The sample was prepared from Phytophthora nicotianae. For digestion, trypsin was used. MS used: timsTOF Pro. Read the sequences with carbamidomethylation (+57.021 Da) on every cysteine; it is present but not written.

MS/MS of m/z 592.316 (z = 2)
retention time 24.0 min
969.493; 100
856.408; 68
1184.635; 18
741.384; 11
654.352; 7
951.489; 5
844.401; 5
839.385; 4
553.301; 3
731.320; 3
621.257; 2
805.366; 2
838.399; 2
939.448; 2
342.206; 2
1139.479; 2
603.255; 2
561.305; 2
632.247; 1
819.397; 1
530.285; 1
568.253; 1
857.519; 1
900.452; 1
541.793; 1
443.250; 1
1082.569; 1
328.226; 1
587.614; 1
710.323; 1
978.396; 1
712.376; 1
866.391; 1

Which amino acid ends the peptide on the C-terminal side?
Lysine, i.e. K.

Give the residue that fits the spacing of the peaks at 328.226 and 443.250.
Measured gap 115.024 versus residue mass 115.027: a match to aspartate (D).

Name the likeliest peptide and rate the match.
TLLDSTSTFAK 99%

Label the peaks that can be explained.
553.30 y5; 654.35 y6; 741.38 y7; 856.41 y8; 969.49 y9; 1082.57 y10; 541.79 y10(2+); 328.23 b3; 443.25 b4; 530.29 b5; 838.40 y8-H2O; 839.39 y8-NH3; 951.49 y9-H2O; 342.21 internal-LLD

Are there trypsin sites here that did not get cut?
Zero.

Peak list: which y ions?
y5, y6, y7, y8, y9 and y10.

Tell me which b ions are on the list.
b3, b4 and b5.